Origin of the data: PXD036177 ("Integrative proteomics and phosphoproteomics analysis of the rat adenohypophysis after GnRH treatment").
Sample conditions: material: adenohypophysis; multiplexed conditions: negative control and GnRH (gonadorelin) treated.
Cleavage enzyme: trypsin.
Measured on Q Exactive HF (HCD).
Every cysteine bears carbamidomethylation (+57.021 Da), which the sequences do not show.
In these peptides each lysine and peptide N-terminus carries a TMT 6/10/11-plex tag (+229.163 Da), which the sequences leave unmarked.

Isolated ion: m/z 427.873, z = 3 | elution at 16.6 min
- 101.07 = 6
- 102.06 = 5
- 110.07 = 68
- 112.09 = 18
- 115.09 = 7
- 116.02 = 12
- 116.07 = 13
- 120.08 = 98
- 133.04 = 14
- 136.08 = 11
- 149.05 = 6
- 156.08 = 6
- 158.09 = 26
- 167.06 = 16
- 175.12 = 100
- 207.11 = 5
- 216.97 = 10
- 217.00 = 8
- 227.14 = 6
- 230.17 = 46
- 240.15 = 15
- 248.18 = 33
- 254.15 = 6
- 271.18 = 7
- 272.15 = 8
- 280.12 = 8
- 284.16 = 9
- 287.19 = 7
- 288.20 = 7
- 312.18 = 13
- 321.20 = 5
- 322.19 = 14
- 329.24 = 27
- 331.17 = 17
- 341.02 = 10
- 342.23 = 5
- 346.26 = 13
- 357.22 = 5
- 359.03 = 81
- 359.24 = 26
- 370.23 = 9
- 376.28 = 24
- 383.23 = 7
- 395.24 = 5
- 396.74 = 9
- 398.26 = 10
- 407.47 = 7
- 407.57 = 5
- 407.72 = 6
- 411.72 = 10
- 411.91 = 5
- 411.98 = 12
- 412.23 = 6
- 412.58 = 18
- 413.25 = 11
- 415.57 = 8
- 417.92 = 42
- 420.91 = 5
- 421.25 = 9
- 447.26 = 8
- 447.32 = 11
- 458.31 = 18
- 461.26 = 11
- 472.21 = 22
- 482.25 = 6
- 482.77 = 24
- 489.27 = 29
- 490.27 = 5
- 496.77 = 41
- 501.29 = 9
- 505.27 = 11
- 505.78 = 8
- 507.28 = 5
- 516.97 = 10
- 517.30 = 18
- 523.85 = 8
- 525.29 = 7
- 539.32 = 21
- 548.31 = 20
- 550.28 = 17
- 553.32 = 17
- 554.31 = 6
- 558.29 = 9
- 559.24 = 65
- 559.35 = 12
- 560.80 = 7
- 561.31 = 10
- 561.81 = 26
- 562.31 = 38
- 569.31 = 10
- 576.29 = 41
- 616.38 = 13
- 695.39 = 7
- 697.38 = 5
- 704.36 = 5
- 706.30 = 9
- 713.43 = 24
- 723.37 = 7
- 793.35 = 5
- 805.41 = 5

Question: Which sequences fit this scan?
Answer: VCSFSCHR (confidence 99%)

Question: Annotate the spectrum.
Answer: y1 (175.12) | y2 (312.18) | y3 (472.21) | y4 (559.24) | y4²⁺ (280.12) | y5 (706.30) | y6 (793.35) | b1 (329.24) | b2 (489.27) | b4 (723.37) | y1-NH3 (158.09) | b3-H2O (558.29) | a3 (548.31) | imm. H (110.07) | imm. R-NH3 (112.09) | imm. F (120.08) | imm. C(cam) (133.04) | intact tag (230.17)